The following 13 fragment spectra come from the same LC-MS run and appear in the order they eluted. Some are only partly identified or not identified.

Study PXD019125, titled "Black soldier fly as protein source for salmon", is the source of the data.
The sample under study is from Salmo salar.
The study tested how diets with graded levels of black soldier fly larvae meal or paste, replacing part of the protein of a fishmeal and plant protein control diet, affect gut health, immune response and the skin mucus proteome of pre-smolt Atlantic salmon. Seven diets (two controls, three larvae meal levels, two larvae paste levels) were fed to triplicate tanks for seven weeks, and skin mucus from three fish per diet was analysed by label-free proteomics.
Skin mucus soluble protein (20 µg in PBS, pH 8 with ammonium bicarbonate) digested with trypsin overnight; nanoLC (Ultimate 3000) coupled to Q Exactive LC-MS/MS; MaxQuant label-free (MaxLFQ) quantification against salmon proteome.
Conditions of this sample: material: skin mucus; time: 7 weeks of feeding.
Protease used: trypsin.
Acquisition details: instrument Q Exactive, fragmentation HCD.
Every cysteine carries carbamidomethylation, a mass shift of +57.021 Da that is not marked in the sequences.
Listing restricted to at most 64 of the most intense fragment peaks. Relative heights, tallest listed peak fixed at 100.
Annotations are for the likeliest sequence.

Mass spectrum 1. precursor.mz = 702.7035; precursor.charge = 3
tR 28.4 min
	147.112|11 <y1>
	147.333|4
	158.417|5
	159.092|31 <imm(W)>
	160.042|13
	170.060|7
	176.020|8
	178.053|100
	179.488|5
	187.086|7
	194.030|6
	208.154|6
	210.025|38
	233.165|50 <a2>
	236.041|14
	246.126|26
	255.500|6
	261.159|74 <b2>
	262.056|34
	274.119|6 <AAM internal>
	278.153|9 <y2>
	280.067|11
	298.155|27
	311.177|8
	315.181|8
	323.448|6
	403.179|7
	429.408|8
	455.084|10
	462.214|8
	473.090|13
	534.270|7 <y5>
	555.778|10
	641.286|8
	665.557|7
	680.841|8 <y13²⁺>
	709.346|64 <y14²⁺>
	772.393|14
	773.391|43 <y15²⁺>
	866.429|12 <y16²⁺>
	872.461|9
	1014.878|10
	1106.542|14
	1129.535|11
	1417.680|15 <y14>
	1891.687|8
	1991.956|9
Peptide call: IFIWKGPSANTAERNAAMK at M+1
Certainty: probable
Alternative assignments: -
Molecular formula: C94H149N27O26S; Bonds covered: 8 of 18; Taxon: Salmo salar

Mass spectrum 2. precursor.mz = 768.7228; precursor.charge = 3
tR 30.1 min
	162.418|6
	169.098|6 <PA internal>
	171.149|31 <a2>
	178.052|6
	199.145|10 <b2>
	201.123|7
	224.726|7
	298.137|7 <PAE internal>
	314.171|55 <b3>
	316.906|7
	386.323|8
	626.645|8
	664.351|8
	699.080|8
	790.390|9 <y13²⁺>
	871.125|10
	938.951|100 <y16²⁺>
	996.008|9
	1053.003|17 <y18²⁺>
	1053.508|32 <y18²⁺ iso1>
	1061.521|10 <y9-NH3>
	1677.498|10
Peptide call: VVDLPAECELVVDRKACSSR at M+1
Certainty: possible
Alternative assignments: -

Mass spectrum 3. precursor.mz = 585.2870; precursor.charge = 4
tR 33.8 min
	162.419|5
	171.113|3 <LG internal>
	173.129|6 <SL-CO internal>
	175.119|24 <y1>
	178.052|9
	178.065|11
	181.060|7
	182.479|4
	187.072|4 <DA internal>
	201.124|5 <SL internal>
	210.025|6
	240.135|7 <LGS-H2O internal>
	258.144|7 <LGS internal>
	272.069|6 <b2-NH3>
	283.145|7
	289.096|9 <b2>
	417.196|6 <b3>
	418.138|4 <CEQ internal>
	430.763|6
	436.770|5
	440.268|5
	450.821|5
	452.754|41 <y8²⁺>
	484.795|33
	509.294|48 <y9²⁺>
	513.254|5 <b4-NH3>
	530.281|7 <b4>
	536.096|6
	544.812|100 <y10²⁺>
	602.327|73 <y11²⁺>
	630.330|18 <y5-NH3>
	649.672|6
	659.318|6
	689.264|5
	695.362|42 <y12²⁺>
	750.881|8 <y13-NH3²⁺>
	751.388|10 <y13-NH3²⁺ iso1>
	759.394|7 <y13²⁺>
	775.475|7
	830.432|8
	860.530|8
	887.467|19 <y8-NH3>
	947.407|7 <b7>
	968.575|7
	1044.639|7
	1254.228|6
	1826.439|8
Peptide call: CQKICEQWDALGSLTQSRR at M+2
Certainty: confident
Alternative assignments: -
Molecular formula: C96H158N32O32S2; Bonds covered: 10 of 18

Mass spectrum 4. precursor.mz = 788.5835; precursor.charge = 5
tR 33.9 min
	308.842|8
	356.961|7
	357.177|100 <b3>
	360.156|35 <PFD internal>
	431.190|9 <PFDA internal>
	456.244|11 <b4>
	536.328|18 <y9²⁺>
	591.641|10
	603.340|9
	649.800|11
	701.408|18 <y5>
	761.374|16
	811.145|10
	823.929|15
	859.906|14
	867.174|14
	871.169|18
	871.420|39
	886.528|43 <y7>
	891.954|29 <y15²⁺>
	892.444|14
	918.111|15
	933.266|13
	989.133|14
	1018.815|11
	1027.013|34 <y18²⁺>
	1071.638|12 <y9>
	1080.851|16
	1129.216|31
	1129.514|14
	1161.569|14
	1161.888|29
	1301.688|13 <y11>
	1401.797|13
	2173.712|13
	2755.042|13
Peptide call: VEQVPFDASTLHSNNNMAAQHNMVDDGKGKVQIWR at M+2
Certainty: possible
Alternative assignments: -

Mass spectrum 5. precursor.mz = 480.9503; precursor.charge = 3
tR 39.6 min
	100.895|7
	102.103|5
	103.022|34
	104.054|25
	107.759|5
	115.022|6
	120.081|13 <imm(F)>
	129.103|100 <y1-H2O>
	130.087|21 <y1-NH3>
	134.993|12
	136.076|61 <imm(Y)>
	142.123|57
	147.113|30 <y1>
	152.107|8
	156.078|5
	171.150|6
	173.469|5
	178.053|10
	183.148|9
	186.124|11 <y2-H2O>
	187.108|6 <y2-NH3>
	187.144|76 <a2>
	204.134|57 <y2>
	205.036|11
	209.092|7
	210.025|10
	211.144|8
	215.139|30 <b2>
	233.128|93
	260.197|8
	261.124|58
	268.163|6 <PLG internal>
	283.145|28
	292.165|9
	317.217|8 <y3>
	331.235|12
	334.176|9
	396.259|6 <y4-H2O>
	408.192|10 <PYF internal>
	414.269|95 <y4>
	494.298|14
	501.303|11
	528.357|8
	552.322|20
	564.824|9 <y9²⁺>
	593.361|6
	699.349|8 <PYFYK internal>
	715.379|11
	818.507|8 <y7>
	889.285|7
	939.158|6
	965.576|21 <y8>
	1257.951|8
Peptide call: ITPYFYKIPLGK at M+1
Certainty: confident
Alternative assignments: -
Molecular formula: C73H110N14O16; Bonds covered: 8 of 11; Taxon: Salmo salar

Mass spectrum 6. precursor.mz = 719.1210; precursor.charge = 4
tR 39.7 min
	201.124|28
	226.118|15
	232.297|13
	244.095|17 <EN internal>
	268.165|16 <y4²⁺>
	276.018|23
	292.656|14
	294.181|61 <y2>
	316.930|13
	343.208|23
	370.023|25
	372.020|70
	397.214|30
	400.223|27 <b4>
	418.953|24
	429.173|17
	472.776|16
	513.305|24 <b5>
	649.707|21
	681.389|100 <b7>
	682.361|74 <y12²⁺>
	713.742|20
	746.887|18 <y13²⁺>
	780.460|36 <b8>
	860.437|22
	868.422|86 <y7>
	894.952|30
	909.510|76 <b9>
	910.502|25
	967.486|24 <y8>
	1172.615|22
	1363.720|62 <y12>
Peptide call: VGDKLPAVEVQENEPGNKVSMDQLFK at M+2
Certainty: probable
Alternative assignments: -
Molecular formula: C125H203N33O42S; Bonds covered: 11 of 25; Taxon: Salmo salar

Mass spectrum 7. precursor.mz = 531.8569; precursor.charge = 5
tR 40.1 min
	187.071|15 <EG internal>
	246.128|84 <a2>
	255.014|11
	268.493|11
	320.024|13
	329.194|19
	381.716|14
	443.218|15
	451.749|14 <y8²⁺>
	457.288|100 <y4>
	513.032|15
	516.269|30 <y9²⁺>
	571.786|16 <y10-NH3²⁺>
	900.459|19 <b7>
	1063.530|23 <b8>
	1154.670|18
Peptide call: CLIDIREYWMDQEGEMKPGRK at M+1
Certainty: probable
Alternative assignments: -
Molecular formula: C114H180N32O35S3; Bonds covered: 5 of 20; Taxon: Salmo salar

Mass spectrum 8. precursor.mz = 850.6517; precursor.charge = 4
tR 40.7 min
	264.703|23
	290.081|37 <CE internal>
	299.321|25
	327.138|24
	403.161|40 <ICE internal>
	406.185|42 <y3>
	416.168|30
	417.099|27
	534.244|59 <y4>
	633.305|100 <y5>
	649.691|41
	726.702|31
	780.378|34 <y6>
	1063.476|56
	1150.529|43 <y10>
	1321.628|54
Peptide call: TAICEIMNSKVFEECHKAVSPDAFVQACR at M+2
Certainty: possible
Alternative assignments: -

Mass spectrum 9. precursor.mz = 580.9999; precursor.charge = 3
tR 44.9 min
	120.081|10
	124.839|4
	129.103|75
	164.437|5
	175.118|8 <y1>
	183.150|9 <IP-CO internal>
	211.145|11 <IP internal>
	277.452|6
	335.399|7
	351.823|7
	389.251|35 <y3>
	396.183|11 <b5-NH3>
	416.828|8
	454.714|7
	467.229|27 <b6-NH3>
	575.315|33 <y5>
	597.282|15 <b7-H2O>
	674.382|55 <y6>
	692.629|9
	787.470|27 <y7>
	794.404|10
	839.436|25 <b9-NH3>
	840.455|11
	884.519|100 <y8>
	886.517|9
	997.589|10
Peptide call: QGGLGAMKIPLVADTLR at M+1
Certainty: probable
Alternative assignments: -
Molecular formula: C76H134N22O22S; Bonds covered: 6 of 16; Taxon: Salmo salar

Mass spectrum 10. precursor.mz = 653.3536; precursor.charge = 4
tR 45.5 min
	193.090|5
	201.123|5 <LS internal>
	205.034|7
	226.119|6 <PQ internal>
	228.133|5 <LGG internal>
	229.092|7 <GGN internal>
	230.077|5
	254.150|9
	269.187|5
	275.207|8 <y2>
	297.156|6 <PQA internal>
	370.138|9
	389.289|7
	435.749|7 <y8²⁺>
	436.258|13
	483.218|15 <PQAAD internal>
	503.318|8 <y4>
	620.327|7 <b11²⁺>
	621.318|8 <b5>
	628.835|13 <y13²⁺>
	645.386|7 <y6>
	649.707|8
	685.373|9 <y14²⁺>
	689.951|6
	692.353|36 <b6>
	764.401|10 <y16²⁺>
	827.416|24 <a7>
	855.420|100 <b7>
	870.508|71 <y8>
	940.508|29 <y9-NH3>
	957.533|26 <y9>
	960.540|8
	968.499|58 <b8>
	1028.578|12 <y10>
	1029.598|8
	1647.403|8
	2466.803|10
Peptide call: MRYVAAYLLSALGGNASPQAADIKK at M+2
Certainty: confident
Alternative assignments: -
Molecular formula: C116H190N32O34S; Bonds covered: 13 of 24

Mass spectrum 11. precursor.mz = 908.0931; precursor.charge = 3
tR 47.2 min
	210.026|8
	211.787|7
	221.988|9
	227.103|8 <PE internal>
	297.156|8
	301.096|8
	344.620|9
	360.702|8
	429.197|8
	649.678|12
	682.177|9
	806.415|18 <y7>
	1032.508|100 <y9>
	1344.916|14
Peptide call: GNYSSFMQKEIFEQPESVVNTMR at M+1
Certainty: possible
Alternative assignments: -

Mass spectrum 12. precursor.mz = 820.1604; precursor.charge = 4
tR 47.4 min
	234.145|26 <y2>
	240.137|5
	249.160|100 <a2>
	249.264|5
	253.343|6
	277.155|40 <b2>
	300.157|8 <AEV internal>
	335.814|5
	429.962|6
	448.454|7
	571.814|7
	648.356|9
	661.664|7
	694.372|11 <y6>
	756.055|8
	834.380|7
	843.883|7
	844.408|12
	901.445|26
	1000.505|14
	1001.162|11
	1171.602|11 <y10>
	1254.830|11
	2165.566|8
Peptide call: YLAEVAMGEEKAAIIGNSQEAYKDAFEISK at M+2
Certainty: possible
Alternative assignments: -

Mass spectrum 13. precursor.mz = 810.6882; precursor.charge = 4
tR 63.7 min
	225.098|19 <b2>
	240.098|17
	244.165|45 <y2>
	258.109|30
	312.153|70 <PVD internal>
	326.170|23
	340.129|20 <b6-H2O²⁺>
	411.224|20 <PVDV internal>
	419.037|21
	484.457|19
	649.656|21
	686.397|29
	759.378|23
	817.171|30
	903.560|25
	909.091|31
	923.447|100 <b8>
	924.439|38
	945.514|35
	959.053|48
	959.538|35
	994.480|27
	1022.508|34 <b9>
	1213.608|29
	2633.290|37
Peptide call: HSPNCTLIVVSNPVDVLTYVTWKLSGLPK at M+2
Certainty: possible
Alternative assignments: HSPNCTLIVVSN(+0.98)PVDVLTYVTWKLSGLPK at M+1 [unlikely]